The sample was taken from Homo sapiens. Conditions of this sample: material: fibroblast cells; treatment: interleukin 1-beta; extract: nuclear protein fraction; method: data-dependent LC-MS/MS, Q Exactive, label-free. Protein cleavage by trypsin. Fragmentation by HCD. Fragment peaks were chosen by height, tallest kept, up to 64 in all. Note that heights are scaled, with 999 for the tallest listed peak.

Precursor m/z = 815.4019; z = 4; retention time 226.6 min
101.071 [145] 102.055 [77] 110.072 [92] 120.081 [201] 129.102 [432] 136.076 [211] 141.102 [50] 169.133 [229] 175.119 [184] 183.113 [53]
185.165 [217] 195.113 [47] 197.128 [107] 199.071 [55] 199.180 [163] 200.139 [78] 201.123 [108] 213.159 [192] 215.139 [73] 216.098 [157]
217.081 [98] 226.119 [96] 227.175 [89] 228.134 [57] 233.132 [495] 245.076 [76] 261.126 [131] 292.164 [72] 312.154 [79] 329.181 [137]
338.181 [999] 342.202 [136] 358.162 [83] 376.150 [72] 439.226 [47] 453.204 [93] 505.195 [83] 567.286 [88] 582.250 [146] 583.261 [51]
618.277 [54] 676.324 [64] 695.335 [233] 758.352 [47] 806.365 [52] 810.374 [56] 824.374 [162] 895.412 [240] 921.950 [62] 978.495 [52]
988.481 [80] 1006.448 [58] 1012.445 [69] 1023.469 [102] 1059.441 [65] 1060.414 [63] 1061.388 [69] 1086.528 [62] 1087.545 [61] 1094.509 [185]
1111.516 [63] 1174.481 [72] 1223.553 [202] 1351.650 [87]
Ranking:
* M[Oxidation]IDELNKQVSELSQLYKEAQAELEDYR (99%)
PTMs: oxidation on M1; Theoretical neutral mass: 3257.5762 Da; Precursor mass error: +0.7 ppm; Explained intensity: 67%; Protein: Ankycorbin (RAI14, Q9P0K7); Position in protein: 637-663; Taxon: Homo sapiens; Precursor neutral mass: 3257.578 Da
Ions assigned: 338.181 y2 | 233.132 a2 | 895.412 y7 | 695.335 y5 | 136.076 imm(Y) | 1223.553 y10 | 1094.509 y9 | 175.119 y1 | 824.374 y6 | 216.098 SQ internal | 582.250 y4 | 101.071 imm(Q) | 329.181 LSQ internal | 261.126 b2 | 201.123 LS internal | 197.128 b2-CH4SO | 1023.469 y8 | 217.081 SE internal | 453.204 y3 | 1351.650 y11 | 358.162 IDE internal | 505.195 b4 | 988.481 b8 | 312.154 b3-CH4SO | 200.139 LN-CO internal | 102.055 imm(E) | 245.076 DE internal | 292.164 YK internal | 376.150 b3 | 676.324 y11^2 | 1086.528 y18^2 | 921.950 y15^2 | 1087.545 b9 | 1006.448 y8-NH3 | 228.134 LN internal | 199.071 SE-H2O internal | 618.277 b5 | 183.113 LS-H2O internal | 978.495 y16^2 | 806.365 y6-H2O